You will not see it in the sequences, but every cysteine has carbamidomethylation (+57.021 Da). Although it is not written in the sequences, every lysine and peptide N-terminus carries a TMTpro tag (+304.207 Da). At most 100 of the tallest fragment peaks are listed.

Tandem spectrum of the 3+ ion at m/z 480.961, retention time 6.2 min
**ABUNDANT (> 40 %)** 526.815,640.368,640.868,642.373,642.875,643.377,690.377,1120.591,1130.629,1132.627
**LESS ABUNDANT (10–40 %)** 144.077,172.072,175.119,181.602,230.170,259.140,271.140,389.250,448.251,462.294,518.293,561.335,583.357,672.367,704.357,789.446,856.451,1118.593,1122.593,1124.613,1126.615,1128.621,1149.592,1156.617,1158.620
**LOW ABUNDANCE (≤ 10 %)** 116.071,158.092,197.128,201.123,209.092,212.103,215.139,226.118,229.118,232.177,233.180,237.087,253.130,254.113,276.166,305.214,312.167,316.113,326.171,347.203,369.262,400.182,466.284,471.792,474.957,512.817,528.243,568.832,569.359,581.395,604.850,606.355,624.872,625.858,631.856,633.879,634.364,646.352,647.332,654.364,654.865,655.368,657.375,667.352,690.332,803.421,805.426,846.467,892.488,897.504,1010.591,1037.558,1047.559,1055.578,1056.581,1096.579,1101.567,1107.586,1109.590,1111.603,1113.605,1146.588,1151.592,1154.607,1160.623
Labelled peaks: y1+ = 175.119, y2+ = 276.166, y3+ = 389.250, y4+ = 518.293, y5+ = 647.332, y6+ = 704.357, b1++ = 369.262, b3++ = 462.294, b4++ = 526.815, b5++ = 583.357, b6++ = 633.879, y1-NH3+ = 158.092, y2-NH3+ = 259.140, b6-H2O++ = 624.872, p-H2O+++ = 474.957, cleaved tag = 305.214
Putative peptide: KGEEITR
ID confidence: 90%
Elemental formula: C50[13C]14H111N13[15N]4O19; Monoisotopic mass: 1439.8593 Da; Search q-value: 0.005; Protein: Protein strawberry notch homolog 1 (Sbno1, Q689Z5); Position in protein: 706-712; Taxon: Mus musculus; Measured neutral mass: 1439.861 Da; Residues the ladder does not order: none

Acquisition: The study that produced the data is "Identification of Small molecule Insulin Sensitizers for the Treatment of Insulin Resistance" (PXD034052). Species of origin: Mus musculus. Sample details: multiplex: pooled TMTpro-16plex channels of mixed experimental conditions. Digested with trypsin. How were the spectra acquired? On Orbitrap Eclipse, using HCD.